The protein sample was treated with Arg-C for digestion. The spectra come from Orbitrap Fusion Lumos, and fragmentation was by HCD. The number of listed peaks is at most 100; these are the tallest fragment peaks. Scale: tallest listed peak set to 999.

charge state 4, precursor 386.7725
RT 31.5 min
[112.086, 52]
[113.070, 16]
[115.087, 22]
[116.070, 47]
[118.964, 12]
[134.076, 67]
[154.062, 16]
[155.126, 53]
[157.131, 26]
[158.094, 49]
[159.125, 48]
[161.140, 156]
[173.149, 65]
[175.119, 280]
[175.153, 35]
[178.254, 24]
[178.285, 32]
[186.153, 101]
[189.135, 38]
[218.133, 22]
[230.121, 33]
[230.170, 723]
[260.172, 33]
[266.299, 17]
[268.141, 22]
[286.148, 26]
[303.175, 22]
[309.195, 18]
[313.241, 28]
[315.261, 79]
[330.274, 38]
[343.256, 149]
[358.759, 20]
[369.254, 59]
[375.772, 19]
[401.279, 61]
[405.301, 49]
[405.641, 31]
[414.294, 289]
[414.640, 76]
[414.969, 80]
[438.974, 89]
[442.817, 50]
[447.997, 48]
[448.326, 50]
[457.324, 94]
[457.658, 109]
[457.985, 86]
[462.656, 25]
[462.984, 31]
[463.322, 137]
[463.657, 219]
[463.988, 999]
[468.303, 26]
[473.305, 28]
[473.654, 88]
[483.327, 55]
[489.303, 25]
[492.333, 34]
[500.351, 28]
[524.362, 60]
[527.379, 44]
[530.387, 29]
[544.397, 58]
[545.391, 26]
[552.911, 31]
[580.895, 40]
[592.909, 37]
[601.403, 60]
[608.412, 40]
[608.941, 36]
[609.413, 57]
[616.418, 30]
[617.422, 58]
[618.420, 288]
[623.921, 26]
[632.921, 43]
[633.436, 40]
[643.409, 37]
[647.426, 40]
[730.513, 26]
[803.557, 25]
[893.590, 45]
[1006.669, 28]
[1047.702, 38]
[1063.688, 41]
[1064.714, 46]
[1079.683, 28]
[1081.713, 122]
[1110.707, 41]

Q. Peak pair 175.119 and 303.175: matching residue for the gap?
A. The match is glutamine (Q): gap 128.056, residue mass 128.059.

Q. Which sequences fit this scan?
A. (+229.16)-IALK(+229.16)K(+229.16)QR, confident

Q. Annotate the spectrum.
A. 230.170: whole tag; 414.294: b2; 175.119: y1; 343.256: b1; 457.658: b6(3+) iso1; 457.324: b6(3+); 315.261: a1; 414.640: b5(3+); 401.279: y6(3+); 601.403: y6(2+); 112.086: immonium R-NH3; 442.817: b4(2+); 158.094: y1-NH3; 527.379: b3; 592.909: y6-NH3(2+); 643.409: y3-NH3; 286.148: y2-NH3; 303.175: y2

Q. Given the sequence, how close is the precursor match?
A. The error is +4.3 ppm relative to the theoretical m/z of 386.7708.

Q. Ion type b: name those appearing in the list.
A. b1, b2, b3, b4, b5 and b6.